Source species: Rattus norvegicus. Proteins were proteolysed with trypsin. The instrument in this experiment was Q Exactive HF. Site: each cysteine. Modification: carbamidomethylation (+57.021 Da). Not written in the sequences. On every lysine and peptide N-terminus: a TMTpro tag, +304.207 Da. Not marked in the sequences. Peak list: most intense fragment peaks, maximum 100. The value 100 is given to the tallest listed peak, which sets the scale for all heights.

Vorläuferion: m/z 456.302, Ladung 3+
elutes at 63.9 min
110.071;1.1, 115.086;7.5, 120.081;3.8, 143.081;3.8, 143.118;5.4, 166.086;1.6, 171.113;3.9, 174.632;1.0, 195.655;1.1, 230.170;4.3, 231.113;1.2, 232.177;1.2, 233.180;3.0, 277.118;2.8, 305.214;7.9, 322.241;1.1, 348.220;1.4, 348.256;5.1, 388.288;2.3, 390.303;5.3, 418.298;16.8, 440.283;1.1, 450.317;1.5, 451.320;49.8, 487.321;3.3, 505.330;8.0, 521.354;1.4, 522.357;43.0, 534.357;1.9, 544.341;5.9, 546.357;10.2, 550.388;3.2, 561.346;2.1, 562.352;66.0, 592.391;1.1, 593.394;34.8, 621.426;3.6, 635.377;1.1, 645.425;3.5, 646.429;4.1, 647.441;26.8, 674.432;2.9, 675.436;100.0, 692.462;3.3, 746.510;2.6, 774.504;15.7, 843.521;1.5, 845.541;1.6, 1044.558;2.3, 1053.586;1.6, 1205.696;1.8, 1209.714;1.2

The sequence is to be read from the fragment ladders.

Precursor at m/z 456.302 and 3+, hence neutral mass 1365.884 Da.

y series read C-terminus first; origin at water plus a proton (19.018):
y1 451.320: +432.302 = K(+304.21)
y2 522.357: +71.037 = A
y3 593.394: +71.037 = A
y4 692.462: +99.068 = V
MH+ exceeds the last y ion by 674.43, corresponding to residues left unassigned

b ladder as read from the N-terminus, with a proton (1.007) as the base:
b1 418.298: +417.291 = L/I with the terminal +304.21
b2 505.330: +87.032 = S
b3 562.352: +57.022 = G
b4 675.436: +113.084 = L/I
b5 774.504: +99.068 = V
b6 845.541: +71.037 = A
From the end of the b ladder to the whole peptide (MH+, less water): 503.34 = a gap (could be A + K(+304.21), in either order)

ISGLVAAK matches; calculated mass 1365.884 Da. Telling L from I takes more than these masses.

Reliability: 0.99
Peak annotations:
ion	m/z
y1	451.32
y2	522.36
y3	593.39
y4	692.46
b1	418.30
b2	505.33
b3	562.35
b4	675.44
b5	774.50
b6	845.54
b2-H2O	487.32
b3-H2O	544.34
a1	390.30
a3	534.36
a4	647.44
a5	746.51
int AA-CO	115.09
int AA	143.08
int GL-CO	143.12
int GL	171.11
cleaved tag	305.21